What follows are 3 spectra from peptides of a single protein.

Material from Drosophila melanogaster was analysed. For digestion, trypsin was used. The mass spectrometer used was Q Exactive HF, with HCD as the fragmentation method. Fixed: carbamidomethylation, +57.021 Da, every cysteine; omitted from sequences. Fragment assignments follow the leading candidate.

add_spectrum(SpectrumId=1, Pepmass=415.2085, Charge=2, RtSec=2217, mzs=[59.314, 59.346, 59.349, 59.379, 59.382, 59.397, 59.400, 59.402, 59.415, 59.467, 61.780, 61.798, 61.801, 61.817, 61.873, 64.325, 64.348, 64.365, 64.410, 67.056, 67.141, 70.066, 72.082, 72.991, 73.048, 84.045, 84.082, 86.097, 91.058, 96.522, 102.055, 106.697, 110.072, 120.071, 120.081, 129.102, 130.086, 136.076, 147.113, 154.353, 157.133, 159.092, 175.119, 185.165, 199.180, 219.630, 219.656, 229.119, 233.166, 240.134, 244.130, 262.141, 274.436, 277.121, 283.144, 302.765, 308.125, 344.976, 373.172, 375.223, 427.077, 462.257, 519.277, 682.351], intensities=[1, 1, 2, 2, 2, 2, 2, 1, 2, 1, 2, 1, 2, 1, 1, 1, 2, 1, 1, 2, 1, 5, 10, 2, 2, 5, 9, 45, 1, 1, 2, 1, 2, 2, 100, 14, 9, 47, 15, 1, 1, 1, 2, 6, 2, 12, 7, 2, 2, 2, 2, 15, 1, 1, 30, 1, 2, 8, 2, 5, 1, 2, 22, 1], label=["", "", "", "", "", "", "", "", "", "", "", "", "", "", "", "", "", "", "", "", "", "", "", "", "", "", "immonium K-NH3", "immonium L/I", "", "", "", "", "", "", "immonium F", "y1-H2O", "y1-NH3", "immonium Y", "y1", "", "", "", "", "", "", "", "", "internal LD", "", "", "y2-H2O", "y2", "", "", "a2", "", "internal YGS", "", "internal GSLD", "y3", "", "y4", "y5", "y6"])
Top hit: FYGSLDK
Est. probability: 99%

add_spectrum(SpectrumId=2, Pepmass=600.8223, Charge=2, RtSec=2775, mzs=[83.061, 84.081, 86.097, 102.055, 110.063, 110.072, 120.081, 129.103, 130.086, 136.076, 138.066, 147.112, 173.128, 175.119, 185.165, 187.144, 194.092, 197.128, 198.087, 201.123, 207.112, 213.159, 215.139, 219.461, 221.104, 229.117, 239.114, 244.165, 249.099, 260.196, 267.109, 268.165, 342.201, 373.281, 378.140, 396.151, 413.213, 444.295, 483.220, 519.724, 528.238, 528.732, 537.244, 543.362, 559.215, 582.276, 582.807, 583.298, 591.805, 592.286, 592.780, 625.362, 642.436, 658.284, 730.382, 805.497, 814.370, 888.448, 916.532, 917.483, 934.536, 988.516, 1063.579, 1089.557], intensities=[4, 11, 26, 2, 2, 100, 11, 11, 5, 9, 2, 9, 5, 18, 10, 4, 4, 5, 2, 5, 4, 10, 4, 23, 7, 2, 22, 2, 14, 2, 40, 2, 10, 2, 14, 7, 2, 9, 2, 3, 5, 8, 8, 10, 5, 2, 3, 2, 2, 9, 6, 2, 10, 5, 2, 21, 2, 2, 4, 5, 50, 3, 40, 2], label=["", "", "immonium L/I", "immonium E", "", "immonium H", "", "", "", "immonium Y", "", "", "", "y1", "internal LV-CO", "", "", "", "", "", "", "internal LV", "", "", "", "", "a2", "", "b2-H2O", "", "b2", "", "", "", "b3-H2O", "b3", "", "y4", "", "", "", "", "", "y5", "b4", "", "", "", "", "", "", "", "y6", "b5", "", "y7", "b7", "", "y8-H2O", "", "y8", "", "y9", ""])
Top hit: HEEYVVGLVR
Est. probability: 99%

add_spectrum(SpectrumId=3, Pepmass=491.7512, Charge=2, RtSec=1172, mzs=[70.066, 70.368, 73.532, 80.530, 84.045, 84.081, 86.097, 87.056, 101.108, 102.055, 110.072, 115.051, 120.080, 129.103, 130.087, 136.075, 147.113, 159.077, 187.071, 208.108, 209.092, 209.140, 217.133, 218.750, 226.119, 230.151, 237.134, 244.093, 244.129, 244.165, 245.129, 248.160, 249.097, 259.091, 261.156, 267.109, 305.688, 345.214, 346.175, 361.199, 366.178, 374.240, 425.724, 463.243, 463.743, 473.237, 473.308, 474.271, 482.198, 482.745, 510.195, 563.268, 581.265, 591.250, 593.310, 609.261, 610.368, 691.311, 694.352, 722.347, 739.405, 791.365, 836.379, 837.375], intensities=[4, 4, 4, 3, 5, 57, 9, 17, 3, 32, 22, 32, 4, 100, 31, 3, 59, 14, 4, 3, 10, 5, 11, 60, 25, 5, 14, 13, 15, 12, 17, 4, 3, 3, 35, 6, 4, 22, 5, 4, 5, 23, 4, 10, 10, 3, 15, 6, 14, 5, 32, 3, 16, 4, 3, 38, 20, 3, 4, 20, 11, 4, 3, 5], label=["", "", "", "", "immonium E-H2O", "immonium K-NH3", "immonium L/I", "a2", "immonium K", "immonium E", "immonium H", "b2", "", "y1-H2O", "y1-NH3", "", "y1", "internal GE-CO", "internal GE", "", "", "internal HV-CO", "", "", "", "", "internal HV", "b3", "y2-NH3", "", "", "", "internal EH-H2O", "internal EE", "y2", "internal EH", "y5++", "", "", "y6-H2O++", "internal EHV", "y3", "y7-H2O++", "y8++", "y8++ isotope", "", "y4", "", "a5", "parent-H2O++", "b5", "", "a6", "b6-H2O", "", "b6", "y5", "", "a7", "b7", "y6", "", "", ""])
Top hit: GGEEHVLNK
Est. probability: 99%

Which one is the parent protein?
Larval serum protein 2 (Lsp2, Q24388).

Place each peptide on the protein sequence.
HEEYVVGLVR (104-113), GGEEHVLNK (244-252), FYGSLDK (368-374).

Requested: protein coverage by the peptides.
They cover 4% of the protein, 26 of its 701 residues.